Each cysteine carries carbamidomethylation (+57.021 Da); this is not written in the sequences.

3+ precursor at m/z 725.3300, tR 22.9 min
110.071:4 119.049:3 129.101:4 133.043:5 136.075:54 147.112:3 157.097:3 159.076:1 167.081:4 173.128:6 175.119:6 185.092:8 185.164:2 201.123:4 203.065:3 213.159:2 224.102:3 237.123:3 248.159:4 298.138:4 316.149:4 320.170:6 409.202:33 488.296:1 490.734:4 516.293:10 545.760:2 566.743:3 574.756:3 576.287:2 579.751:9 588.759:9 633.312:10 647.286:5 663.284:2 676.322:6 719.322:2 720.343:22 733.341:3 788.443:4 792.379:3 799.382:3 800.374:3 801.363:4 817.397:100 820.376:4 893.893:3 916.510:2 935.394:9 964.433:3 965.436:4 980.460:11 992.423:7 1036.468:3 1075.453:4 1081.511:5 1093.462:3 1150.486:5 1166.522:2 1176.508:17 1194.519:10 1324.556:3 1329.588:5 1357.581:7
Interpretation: RYPVCGSDGTTYPSGCQLR
Assignment confidence: high, 99%
Elemental formula: C90H140N28O31S2
Explained intensity: 80%
Bond coverage: 14 of 18
Protein match: Insulin-like growth factor-binding protein 7 (IGFBP7, Q16270)
Residues: 116-134
Assignments:
* 175.119 = y1
* 576.287 = y4
* 633.312 = y5
* 720.343 = y6
* 817.397 = y7
* 409.202 = y7++
* 980.460 = y8
* 490.734 = y8++
* 1081.511 = y9
* 320.170 = b2
* 516.293 = b4
* 676.322 = b5
* 733.341 = b6
* 820.376 = b7
* 935.394 = b8
* 992.423 = b9
* 1093.462 = b10
* 1194.519 = b11
* 1357.581 = b12
* 799.382 = y7-H2O
* 800.374 = y7-NH3
* 1075.453 = b10-H2O
* 1176.508 = b11-H2O
* 588.759 = b11-H2O++
* 488.296 = a4
* 792.379 = a7
* 964.433 = a9
* 1166.522 = a11
* 1329.588 = a12
* 719.322 = parent-H2O+++
* 157.097 = internal PS-CO
* 159.076 = internal GT
* 167.081 = internal PS-H2O
* 185.092 = internal PS
* 203.065 = internal SD
* 133.043 = immonium C(cam)
* 136.075 = immonium Y

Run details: The material is from Homo sapiens. Conditions of this sample: material: urine; clinical group: healthy; extract: protein fraction (ultrafiltration retentate, digested); fraction: fraction 6; method: LC-MS/MS, Q Exactive. Fragmentation technique: HCD.